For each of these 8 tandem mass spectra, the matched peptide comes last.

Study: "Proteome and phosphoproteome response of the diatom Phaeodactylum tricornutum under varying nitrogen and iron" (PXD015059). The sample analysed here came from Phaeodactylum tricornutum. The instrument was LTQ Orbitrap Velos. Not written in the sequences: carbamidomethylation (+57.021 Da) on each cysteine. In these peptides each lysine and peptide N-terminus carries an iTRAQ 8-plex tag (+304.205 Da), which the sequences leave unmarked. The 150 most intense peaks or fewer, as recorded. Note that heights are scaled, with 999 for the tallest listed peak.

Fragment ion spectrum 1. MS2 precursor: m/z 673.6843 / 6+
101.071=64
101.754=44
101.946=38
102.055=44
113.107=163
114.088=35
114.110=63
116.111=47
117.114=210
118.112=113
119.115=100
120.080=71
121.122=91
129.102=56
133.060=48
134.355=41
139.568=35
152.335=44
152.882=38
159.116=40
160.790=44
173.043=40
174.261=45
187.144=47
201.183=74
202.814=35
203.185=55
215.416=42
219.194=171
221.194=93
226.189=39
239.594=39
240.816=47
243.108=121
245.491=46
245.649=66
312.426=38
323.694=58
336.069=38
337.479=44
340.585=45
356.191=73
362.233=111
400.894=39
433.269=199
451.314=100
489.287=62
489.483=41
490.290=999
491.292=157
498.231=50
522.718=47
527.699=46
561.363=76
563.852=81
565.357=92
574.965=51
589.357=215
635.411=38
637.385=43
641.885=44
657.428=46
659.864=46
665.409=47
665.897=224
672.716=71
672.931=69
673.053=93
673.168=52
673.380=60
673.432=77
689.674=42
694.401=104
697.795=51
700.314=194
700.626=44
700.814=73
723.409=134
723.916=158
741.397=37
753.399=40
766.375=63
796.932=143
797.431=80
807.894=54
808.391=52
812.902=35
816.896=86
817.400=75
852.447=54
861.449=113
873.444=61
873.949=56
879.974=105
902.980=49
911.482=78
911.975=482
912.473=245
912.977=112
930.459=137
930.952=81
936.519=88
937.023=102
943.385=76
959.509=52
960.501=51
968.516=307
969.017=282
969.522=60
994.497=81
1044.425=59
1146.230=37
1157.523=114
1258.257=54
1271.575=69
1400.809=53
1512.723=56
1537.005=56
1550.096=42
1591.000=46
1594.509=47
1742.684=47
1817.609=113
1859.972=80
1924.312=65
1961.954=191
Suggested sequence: GAGVGGGNDEREQTLNQLLTEM[+15.9949]DGFKENK at M+1
Certainty: 0.98
Other possibilities: -
Annotation:
* 451.314 = y1+
* 565.357 = y2+
* 694.401 = y3+
* 563.852 = y4++
* 637.385 = y5++
* 665.897 = y6++
* 723.409 = y7++
* 796.932 = y8++
* 861.449 = y9++
* 911.975 = y10++
* 968.516 = y11++
* 362.233 = b1+
* 433.269 = b2+
* 490.290 = b3+
* 589.357 = b4+
* 766.375 = b13++
* 816.896 = b14++
* 873.444 = b15++
* 930.459 = b16++
* 994.497 = b17++
* 852.447 = y9-H2O++
* 879.974 = y10-CH4SO++
* 902.980 = y10-H2O++
* 936.519 = y11-CH4SO++
* 959.509 = y11-H2O++
* 807.894 = b14-H2O++
* 561.363 = a4+
* 243.108 = internal NQ
* 356.191 = internal LNQ
* 101.071 = imm(Q)
* 102.055 = imm(E)
* 113.107 = reporter
* 114.110 = reporter
* 116.111 = reporter
* 117.114 = reporter
* 118.112 = reporter
* 119.115 = reporter
* 121.122 = reporter
* 491.292 = b3+ isotope
* 723.916 = y7++ isotope
* 797.431 = y8++ isotope
* 808.391 = b14-H2O++ isotope
* 817.400 = b14++ isotope
* 873.949 = b15++ isotope
* 912.473 = y10++ isotope
* 912.977 = y10++ 2nd isotope
* 930.952 = b16++ isotope
* 937.023 = y11-CH4SO++ isotope
* 969.017 = y11++ isotope
* 969.522 = y11++ 2nd isotope

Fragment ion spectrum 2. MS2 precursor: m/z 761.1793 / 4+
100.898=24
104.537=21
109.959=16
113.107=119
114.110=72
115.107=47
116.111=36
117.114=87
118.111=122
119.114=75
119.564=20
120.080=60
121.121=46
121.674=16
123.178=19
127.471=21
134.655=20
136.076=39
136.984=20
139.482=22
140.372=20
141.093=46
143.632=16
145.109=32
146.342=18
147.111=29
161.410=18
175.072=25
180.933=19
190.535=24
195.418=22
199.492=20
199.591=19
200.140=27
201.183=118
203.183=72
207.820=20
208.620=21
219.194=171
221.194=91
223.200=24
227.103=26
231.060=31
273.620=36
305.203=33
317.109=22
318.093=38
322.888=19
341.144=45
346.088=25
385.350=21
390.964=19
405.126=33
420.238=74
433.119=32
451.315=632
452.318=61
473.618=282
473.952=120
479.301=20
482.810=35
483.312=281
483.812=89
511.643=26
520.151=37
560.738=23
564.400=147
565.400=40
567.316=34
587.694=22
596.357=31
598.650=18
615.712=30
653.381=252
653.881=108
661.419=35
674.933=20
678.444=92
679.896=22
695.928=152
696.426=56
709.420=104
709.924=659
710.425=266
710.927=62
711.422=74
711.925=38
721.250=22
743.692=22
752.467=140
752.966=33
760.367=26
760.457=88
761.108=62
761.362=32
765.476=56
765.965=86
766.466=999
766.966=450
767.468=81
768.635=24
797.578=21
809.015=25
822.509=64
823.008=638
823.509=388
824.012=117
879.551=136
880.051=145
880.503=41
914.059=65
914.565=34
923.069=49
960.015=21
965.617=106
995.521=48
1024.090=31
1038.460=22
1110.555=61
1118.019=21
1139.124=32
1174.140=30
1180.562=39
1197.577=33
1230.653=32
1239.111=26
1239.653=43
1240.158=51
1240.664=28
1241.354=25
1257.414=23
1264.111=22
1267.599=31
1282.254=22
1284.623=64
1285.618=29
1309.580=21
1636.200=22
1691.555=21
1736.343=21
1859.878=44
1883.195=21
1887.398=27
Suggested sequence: DLKPENLLLLSSDN[+0.9840]DSNIK
Certainty: 0.90
Other possibilities: -
Annotation:
* 451.315 = y1+
* 564.400 = y2+
* 678.444 = y3+
* 765.476 = y4+
* 880.503 = y5+
* 995.521 = y6+
* 1110.555 = y7+
* 1197.577 = y8+
* 1284.623 = y9+
* 420.238 = b1+
* 965.617 = b3+
* 483.312 = b3++
* 596.357 = b5++
* 653.381 = b6++
* 709.924 = b7++
* 766.466 = b8++
* 823.008 = b9++
* 879.551 = b10++
* 923.069 = b11++
* 1024.090 = b13++
* 1139.124 = b15++
* 1239.653 = b17++
* 661.419 = y3-NH3+
* 1180.562 = y8-NH3+
* 1267.599 = y9-NH3+
* 914.059 = b11-H2O++
* 1174.140 = b16-NH3++
* 1230.653 = b17-H2O++
* 175.072 = internal SS
* 227.103 = internal PE
* 231.060 = internal DN[+0.9840]
* 317.109 = internal DSN
* 318.093 = internal SDN[+0.9840]
* 341.144 = internal PEN
* 346.088 = internal DN[+0.9840]D
* 405.126 = internal SSDN[+0.9840]
* 433.119 = internal SDN[+0.9840]D
* 567.316 = internal PENLL
* 113.107 = reporter
* 114.110 = reporter
* 115.107 = reporter
* 116.111 = reporter
* 117.114 = reporter
* 118.111 = reporter
* 119.114 = reporter
* 121.121 = reporter
* 452.318 = y1+ isotope
* 483.812 = b3++ isotope
* 565.400 = y2+ isotope
* 653.881 = b6++ isotope
* 710.425 = b7++ isotope
* 710.927 = b7++ 2nd isotope
* 711.422 = b7++ 3rd isotope
* 766.966 = b8++ isotope
* 767.468 = b8++ 2nd isotope
* 823.509 = b9++ isotope
* 824.012 = b9++ 2nd isotope
* 880.051 = b10++ isotope
* 914.565 = b11-H2O++ isotope
* 1240.158 = b17++ isotope
* 1240.664 = b17++ 2nd isotope
* 1285.618 = y9+ isotope

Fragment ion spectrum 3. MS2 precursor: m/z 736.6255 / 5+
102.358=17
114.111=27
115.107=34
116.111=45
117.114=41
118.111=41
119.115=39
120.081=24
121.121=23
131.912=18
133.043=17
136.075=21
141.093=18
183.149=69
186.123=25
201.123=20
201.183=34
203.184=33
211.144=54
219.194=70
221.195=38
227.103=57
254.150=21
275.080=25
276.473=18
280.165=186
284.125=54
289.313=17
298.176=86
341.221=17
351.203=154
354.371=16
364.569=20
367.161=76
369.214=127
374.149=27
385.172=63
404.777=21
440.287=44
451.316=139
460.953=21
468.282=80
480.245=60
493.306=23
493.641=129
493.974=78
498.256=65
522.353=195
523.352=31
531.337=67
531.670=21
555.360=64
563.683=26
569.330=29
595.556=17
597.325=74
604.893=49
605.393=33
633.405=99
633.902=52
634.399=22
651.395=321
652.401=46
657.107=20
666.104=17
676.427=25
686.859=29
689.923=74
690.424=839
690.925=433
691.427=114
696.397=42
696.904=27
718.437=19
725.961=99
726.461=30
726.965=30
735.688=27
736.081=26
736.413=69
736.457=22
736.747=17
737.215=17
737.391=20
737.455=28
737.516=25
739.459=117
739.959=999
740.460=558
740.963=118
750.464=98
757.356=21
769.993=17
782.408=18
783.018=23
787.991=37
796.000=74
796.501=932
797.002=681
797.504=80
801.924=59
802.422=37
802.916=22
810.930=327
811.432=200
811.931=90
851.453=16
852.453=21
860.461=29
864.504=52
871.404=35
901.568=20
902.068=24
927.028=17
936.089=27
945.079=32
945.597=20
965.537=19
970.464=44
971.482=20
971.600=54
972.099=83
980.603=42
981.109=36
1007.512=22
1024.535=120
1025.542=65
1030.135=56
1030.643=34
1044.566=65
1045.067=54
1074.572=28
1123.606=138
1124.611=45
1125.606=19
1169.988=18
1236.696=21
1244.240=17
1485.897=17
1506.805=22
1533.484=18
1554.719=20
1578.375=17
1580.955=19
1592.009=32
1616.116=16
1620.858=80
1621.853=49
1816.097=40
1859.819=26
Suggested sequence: KASLTVGNVLPLSAVPEGTIVCNVEAK
Certainty: 0.99
Other possibilities: -
Annotation:
* 451.316 = y1+
* 522.353 = y2+
* 651.395 = y3+
* 750.464 = y4+
* 864.504 = y5+
* 1024.535 = y6+
* 1123.606 = y7+
* 1236.696 = y8+
* 1620.858 = y12+
* 810.930 = y12++
* 860.461 = y13++
* 1044.566 = y17++
* 404.777 = b2++
* 555.360 = b5++
* 604.893 = b6++
* 633.405 = b7++
* 690.424 = b8++
* 739.959 = b9++
* 796.501 = b10++
* 901.568 = b12++
* 945.079 = b13++
* 980.603 = b14++
* 1030.135 = b15++
* 1007.512 = y6-NH3+
* 801.924 = y12-H2O++
* 851.453 = y13-H2O++
* 787.991 = b10-NH3++
* 971.600 = b14-H2O++
* 972.099 = b14-NH3++
* 183.149 = internal LP-CO
* 201.123 = internal SL
* 211.144 = internal LP
* 227.103 = internal PE
* 275.080 = internal CN
* 280.165 = internal PLS-H2O
* 284.125 = internal PEG
* 298.176 = internal PLS
* 369.214 = internal PLSA
* 374.149 = internal VCN
* 385.172 = internal PEGT
* 468.282 = internal PLSAV
* 498.256 = internal PEGTI
* 597.325 = internal PEGTIV
* 133.043 = imm(C(cam))
* 114.111 = reporter
* 115.107 = reporter
* 116.111 = reporter
* 117.114 = reporter
* 118.111 = reporter
* 119.115 = reporter
* 121.121 = reporter
* 523.352 = y2+ isotope
* 605.393 = b6++ isotope
* 633.902 = b7++ isotope
* 634.399 = b7++ 2nd isotope
* 652.401 = y3+ isotope
* 690.925 = b8++ isotope
* 691.427 = b8++ 2nd isotope
* 740.460 = b9++ isotope
* 740.963 = b9++ 2nd isotope
* 797.002 = b10++ isotope
* 797.504 = b10++ 2nd isotope
* 802.422 = y12-H2O++ isotope
* 802.916 = y12-H2O++ 2nd isotope
* 811.432 = y12++ isotope
* 811.931 = y12++ 2nd isotope
* 902.068 = b12++ isotope
* 981.109 = b14++ isotope
* 1025.542 = y6+ isotope
* 1030.643 = b15++ isotope
* 1045.067 = y17++ isotope
* 1124.611 = y7+ isotope
* 1125.606 = y7+ 2nd isotope
* 1621.853 = y12+ isotope

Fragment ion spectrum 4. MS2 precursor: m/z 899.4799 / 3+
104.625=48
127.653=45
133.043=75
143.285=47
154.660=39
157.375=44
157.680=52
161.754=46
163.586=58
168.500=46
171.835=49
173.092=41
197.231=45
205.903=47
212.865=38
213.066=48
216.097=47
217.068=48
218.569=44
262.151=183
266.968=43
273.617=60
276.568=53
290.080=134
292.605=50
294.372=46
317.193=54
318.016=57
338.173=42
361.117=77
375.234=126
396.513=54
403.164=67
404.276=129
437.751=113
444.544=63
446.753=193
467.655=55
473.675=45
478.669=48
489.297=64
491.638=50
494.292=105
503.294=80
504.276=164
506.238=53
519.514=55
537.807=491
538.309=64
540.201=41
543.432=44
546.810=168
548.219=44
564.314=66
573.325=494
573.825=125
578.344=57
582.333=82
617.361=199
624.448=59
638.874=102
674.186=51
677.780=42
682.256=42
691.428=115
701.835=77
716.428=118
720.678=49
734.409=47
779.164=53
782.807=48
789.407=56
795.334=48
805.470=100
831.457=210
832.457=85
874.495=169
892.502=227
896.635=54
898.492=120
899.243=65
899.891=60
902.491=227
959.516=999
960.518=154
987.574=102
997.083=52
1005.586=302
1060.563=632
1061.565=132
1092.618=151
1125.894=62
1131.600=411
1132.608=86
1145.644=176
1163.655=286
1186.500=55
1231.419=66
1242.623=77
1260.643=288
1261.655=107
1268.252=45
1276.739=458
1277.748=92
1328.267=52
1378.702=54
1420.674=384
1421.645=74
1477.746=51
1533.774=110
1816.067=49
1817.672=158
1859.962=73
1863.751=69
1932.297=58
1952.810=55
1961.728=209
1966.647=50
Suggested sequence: VSSINSISALCEATGADVLEISR
Certainty: 0.99
Other possibilities: -
Annotation:
* 262.151 = y2+
* 375.234 = y3+
* 504.276 = y4+
* 617.361 = y5+
* 716.428 = y6+
* 831.457 = y7+
* 902.491 = y8+
* 959.516 = y9+
* 1060.563 = y10+
* 1131.600 = y11+
* 1260.643 = y12+
* 1420.674 = y13+
* 404.276 = b1+
* 578.344 = b3+
* 691.428 = b4+
* 805.470 = b5+
* 892.502 = b6+
* 1005.586 = b7+
* 1092.618 = b8+
* 1163.655 = b9+
* 1276.739 = b10+
* 1242.623 = y12-H2O+
* 701.835 = y13-H2O++
* 874.495 = b6-H2O+
* 987.574 = b7-H2O+
* 1145.644 = b9-H2O+
* 173.092 = internal AT
* 290.080 = internal CE
* 361.117 = internal CEA
* 403.164 = internal LCE
* 133.043 = imm(C(cam))
* 832.457 = y7+ isotope
* 960.518 = y9+ isotope
* 1061.565 = y10+ isotope
* 1132.608 = y11+ isotope
* 1261.655 = y12+ isotope
* 1277.748 = b10+ isotope

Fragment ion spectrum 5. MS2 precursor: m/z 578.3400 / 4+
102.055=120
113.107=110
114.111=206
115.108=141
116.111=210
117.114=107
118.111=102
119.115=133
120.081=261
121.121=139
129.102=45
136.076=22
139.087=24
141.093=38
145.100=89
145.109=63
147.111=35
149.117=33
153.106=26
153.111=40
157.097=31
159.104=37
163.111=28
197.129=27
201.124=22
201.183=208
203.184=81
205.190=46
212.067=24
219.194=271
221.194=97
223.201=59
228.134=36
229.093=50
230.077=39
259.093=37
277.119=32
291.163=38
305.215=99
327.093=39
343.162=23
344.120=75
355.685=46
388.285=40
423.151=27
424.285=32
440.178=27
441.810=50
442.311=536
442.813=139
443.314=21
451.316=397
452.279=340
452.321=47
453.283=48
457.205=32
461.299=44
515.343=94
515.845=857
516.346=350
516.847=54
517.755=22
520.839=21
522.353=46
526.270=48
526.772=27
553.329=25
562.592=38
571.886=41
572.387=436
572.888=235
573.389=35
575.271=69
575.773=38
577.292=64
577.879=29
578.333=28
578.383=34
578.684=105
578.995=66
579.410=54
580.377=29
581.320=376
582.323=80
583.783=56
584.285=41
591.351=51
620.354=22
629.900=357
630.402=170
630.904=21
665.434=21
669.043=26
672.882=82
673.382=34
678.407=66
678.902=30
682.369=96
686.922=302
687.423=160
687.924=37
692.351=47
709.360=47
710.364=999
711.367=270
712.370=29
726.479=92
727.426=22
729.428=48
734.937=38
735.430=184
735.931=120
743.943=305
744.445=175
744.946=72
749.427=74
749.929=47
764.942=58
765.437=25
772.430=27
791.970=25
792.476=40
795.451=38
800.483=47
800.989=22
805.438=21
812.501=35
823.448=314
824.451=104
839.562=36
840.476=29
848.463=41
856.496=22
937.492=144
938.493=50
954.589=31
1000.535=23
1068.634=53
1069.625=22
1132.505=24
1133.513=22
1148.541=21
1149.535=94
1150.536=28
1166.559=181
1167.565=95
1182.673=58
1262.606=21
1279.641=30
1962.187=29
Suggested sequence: FEELNNDLFKK at M+1
Certainty: 0.99
Other possibilities: -
Annotation:
* 451.316 = y1+
* 442.311 = y2++
* 515.845 = y3++
* 572.387 = y4++
* 629.900 = y5++
* 686.922 = y6++
* 743.943 = y7++
* 800.483 = y8++
* 452.279 = b1+
* 581.320 = b2+
* 710.364 = b3+
* 823.448 = b4+
* 937.492 = b5+
* 1166.559 = b7+
* 1279.641 = b8+
* 678.407 = y6-NH3++
* 734.937 = y7-H2O++
* 735.430 = y7-NH3++
* 791.970 = y8-NH3++
* 856.496 = y9-NH3++
* 692.351 = b3-H2O+
* 805.438 = b4-H2O+
* 1148.541 = b7-H2O+
* 1149.535 = b7-NH3+
* 1262.606 = b8-NH3+
* 424.285 = a1+
* 553.329 = a2+
* 682.369 = a3+
* 795.451 = a4+
* 228.134 = internal LN
* 229.093 = internal NN
* 230.077 = internal ND
* 259.093 = internal EE
* 343.162 = internal NDL
* 344.120 = internal NND
* 457.205 = internal LNND
* 580.377 = internal FK
* 102.055 = imm(E)
* 305.215 = intact tag
* 113.107 = reporter
* 114.111 = reporter
* 115.108 = reporter
* 116.111 = reporter
* 117.114 = reporter
* 118.111 = reporter
* 119.115 = reporter
* 121.121 = reporter
* 442.813 = y2++ isotope
* 443.314 = y2++ 2nd isotope
* 452.321 = y1+ isotope
* 453.283 = b1+ isotope
* 516.346 = y3++ isotope
* 516.847 = y3++ 2nd isotope
* 572.888 = y4++ isotope
* 573.389 = y4++ 2nd isotope
* 582.323 = b2+ isotope
* 630.402 = y5++ isotope
* 630.904 = y5++ 2nd isotope
* 678.902 = y6-NH3++ isotope
* 687.423 = y6++ isotope
* 687.924 = y6++ 2nd isotope
* 711.367 = b3+ isotope
* 712.370 = b3+ 2nd isotope
* 735.931 = y7-NH3++ isotope
* 744.445 = y7++ isotope
* 744.946 = y7++ 2nd isotope
* 792.476 = y8-NH3++ isotope
* 800.989 = y8++ isotope
* 824.451 = b4+ isotope
* 938.493 = b5+ isotope
* 1150.536 = b7-NH3+ isotope
* 1167.565 = b7+ isotope

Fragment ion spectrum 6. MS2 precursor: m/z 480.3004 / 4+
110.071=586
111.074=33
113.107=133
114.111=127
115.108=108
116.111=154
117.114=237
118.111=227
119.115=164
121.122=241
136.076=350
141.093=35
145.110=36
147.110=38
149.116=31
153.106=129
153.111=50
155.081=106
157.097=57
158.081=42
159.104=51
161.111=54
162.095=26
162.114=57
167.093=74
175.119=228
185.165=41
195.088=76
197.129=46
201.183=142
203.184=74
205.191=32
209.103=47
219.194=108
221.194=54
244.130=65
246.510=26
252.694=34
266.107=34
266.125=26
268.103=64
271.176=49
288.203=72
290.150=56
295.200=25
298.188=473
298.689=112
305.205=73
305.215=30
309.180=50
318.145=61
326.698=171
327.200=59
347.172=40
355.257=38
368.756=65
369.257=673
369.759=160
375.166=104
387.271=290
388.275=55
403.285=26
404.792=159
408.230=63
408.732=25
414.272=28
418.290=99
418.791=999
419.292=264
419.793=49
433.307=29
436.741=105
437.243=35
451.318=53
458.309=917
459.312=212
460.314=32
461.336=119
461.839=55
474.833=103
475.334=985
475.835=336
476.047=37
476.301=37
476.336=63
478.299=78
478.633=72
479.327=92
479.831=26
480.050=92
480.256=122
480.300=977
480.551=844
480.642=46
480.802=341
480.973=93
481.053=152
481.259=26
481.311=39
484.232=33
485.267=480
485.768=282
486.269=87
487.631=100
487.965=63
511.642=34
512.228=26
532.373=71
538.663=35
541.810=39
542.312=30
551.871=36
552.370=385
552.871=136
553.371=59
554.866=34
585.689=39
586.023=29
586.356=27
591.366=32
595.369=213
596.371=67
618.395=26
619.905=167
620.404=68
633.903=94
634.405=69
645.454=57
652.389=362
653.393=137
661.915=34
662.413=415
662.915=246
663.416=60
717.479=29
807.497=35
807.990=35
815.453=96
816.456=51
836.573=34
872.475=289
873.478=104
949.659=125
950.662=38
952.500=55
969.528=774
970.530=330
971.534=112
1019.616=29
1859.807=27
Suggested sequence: KVIPGYGHAVLR
Certainty: 0.99
Other possibilities: -
Annotation:
* 175.119 = y1+
* 288.203 = y2+
* 387.271 = y3+
* 458.309 = y4+
* 595.369 = y5+
* 298.188 = y5++
* 652.389 = y6+
* 326.698 = y6++
* 815.453 = y7+
* 408.230 = y7++
* 872.475 = y8+
* 436.741 = y8++
* 969.528 = y9+
* 485.267 = y9++
* 541.810 = y10++
* 369.257 = b1++
* 836.573 = b2+
* 418.791 = b2++
* 949.659 = b3+
* 475.334 = b3++
* 552.370 = b5++
* 633.903 = b6++
* 662.413 = b7++
* 487.631 = b8+++
* 271.176 = y2-NH3+
* 952.500 = y9-NH3+
* 476.047 = precursor-NH3++++
* 480.300 = precursor++++
* 155.081 = internal PG
* 167.093 = internal GH-CO
* 195.088 = internal GH
* 209.103 = internal HA
* 266.125 = internal GHA
* 318.145 = internal PGY
* 375.166 = internal PGYG
* 512.228 = internal PGYGH
* 110.071 = imm(H)
* 136.076 = imm(Y)
* 305.215 = intact tag
* 113.107 = reporter
* 114.111 = reporter
* 115.108 = reporter
* 116.111 = reporter
* 117.114 = reporter
* 118.111 = reporter
* 119.115 = reporter
* 121.122 = reporter
* 111.074 = imm(H) isotope
* 298.689 = y5++ isotope
* 327.200 = y6++ isotope
* 369.759 = b1++ isotope
* 388.275 = y3+ isotope
* 408.732 = y7++ isotope
* 419.292 = b2++ isotope
* 419.793 = b2++ 2nd isotope
* 437.243 = y8++ isotope
* 459.312 = y4+ isotope
* 460.314 = y4+ 2nd isotope
* 475.835 = b3++ isotope
* 476.301 = precursor-NH3++++ isotope
* 476.336 = b3++ 2nd isotope
* 480.551 = precursor++++ isotope
* 480.802 = precursor++++ 2nd isotope
* 481.053 = precursor++++ 3rd isotope
* 485.768 = y9++ isotope
* 486.269 = y9++ 2nd isotope
* 487.965 = b8+++ isotope
* 542.312 = y10++ isotope
* 552.871 = b5++ isotope
* 553.371 = b5++ 2nd isotope
* 596.371 = y5+ isotope
* 634.405 = b6++ isotope
* 653.393 = y6+ isotope
* 662.915 = b7++ isotope
* 663.416 = b7++ 2nd isotope
* 816.456 = y7+ isotope
* 873.478 = y8+ isotope
* 950.662 = b3+ isotope
* 970.530 = y9+ isotope
* 971.534 = y9+ 2nd isotope

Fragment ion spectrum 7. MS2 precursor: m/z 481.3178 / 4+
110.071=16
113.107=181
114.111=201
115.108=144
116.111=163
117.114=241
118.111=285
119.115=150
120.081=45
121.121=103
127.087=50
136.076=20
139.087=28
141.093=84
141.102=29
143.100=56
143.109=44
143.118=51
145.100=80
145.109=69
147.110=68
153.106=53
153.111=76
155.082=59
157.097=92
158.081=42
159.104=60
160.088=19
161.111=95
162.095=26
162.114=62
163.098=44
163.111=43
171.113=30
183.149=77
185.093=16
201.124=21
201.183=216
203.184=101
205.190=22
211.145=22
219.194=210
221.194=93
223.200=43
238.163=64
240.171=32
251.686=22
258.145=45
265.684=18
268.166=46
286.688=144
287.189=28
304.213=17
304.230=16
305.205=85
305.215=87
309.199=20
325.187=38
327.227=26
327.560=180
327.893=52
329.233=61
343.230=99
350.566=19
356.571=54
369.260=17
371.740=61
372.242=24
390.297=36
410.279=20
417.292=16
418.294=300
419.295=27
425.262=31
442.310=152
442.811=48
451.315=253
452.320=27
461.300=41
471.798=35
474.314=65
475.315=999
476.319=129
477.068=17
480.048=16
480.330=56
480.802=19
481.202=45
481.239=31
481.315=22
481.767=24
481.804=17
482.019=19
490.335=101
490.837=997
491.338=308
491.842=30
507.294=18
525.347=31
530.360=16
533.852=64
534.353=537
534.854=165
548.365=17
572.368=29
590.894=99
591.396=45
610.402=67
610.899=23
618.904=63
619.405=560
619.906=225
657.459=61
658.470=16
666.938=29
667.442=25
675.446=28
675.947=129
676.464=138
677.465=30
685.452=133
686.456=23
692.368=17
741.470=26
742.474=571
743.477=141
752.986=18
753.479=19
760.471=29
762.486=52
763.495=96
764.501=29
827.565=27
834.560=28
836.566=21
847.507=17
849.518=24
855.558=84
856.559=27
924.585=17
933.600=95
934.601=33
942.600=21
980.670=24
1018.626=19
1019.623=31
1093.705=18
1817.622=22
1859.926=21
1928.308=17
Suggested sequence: IGPLGLSPKK
Certainty: 0.99
Other possibilities: -
Annotation:
* 451.315 = y1+
* 442.310 = y2++
* 980.670 = y3+
* 490.837 = y3++
* 327.560 = y3+++
* 534.353 = y4++
* 356.571 = y4+++
* 590.894 = y5++
* 619.405 = y6++
* 675.947 = y7++
* 752.986 = y9++
* 418.294 = b1+
* 475.315 = b2+
* 572.368 = b3+
* 685.452 = b4+
* 742.474 = b5+
* 855.558 = b6+
* 525.347 = y4-H2O++
* 610.402 = y6-H2O++
* 666.938 = y7-H2O++
* 924.585 = b7-H2O+
* 390.297 = a1+
* 657.459 = a4+
* 827.565 = a6+
* 481.315 = precursor++++
* 127.087 = internal GP-CO
* 143.118 = internal LG-CO
* 155.082 = internal GP
* 157.097 = internal SP-CO
* 171.113 = internal LG
* 183.149 = internal PL-CO
* 185.093 = internal SP
* 201.124 = internal LS
* 211.145 = internal PL
* 258.145 = internal GLS
* 268.166 = internal GPL
* 325.187 = internal GPLG
* 530.360 = internal PK
* 305.215 = intact tag
* 113.107 = reporter
* 114.111 = reporter
* 115.108 = reporter
* 116.111 = reporter
* 117.114 = reporter
* 118.111 = reporter
* 119.115 = reporter
* 121.121 = reporter
* 327.893 = y3+++ isotope
* 419.295 = b1+ isotope
* 442.811 = y2++ isotope
* 452.320 = y1+ isotope
* 476.319 = b2+ isotope
* 491.338 = y3++ isotope
* 491.842 = y3++ 2nd isotope
* 534.854 = y4++ isotope
* 591.396 = y5++ isotope
* 610.899 = y6-H2O++ isotope
* 619.906 = y6++ isotope
* 658.470 = a4+ isotope
* 667.442 = y7-H2O++ isotope
* 686.456 = b4+ isotope
* 743.477 = b5+ isotope
* 753.479 = y9++ isotope
* 856.559 = b6+ isotope

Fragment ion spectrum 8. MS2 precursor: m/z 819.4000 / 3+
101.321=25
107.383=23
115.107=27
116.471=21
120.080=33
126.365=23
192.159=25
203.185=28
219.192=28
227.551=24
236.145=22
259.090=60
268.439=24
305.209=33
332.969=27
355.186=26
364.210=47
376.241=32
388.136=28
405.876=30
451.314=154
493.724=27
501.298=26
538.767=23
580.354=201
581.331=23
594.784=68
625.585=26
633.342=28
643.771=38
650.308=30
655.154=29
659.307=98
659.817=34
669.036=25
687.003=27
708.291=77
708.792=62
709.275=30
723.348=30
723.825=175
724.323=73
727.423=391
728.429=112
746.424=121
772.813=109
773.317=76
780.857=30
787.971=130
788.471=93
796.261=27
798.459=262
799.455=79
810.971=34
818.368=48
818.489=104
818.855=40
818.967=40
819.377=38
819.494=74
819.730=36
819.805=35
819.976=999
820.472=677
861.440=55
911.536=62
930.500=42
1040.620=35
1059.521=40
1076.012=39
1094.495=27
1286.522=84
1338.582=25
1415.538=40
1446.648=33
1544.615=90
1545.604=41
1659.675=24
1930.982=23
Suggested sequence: AGEALDS[+79.9663]EEEELAFEK at M+1
Certainty: 0.99
Other possibilities: -
Annotation:
* 451.314 = y1+
* 580.354 = y2+
* 727.423 = y3+
* 364.210 = y3++
* 798.459 = y4+
* 911.536 = y5+
* 376.241 = b1+
* 633.342 = b4+
* 746.424 = b5+
* 861.440 = b6+
* 1286.522 = b9+
* 1415.538 = b10+
* 1544.615 = b11+
* 930.500 = b7-H3PO4+
* 1059.521 = b8-H3PO4+
* 1446.648 = b11-H3PO4+
* 259.090 = internal EE
* 388.136 = internal EEE
* 305.209 = intact tag
* 115.107 = reporter
* 728.429 = y3+ isotope
* 799.455 = y4+ isotope
* 1545.604 = b11+ isotope